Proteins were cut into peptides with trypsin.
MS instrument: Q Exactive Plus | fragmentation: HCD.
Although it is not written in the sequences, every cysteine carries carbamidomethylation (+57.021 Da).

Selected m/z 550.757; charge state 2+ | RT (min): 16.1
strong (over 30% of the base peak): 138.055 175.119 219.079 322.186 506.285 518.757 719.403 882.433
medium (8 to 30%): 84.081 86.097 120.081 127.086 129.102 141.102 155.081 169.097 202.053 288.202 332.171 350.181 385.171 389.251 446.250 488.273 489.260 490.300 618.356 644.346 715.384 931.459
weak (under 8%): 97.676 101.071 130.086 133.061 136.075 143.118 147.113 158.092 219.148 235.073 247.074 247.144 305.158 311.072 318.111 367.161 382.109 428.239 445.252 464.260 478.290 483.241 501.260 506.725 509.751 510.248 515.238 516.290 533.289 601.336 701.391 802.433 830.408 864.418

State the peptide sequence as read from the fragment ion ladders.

In neutral form, the 2+ precursor at m/z 550.757 has a mass of 1099.499 Da.

The y ladder begins at 19.018 (water plus a proton) and is read from the C-terminus:
y1 175.119: +156.101 = R
y2 288.202: +113.083 = L/I
y3 389.251: +101.049 = T
y4 490.300: +101.049 = T
y5 618.356: +128.056 = Q
y6 719.403: +101.047 = T
y7 882.433: +163.030 = M(+31.99)
Subtracting the last y ion from MH+: 218.07 = a gap consistent with A + M(+15.99), or M + S

The b series goes from the N-terminus, and its starting value is a proton (1.007):
b2 219.079: +218.072 = a gap consistent with A + M(+15.99), or M + S
b3 382.109: +163.030 = M(+31.99)

What the steps support is [218.072]M(diox)TQTTLR; they leave the rest open. Mass does not tell L from I, so L stands for either.

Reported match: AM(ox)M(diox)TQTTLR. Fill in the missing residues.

- AM(ox): calculated 218.073, observed 218.072
Its calculated mass is 1099.500 Da, and the precursor gives 1099.499.

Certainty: good
Peak annotations:
  175.119 y1
  288.202 y2
  389.251 y3
  490.300 y4
  618.356 y5
  719.403 y6
  882.433 y7
  515.238 y8++
  219.079 b2
  382.109 b3
  158.092 y1-NH3
  701.391 y6-H2O
  864.418 y7-H2O
  483.241 y8-CH4SO++
  506.725 y8-NH3++
  155.081 b2-CH4SO
  318.111 b3-CH4SO
  518.757 parent-CH4SO++
  86.097 immonium L/I
  101.071 immonium Q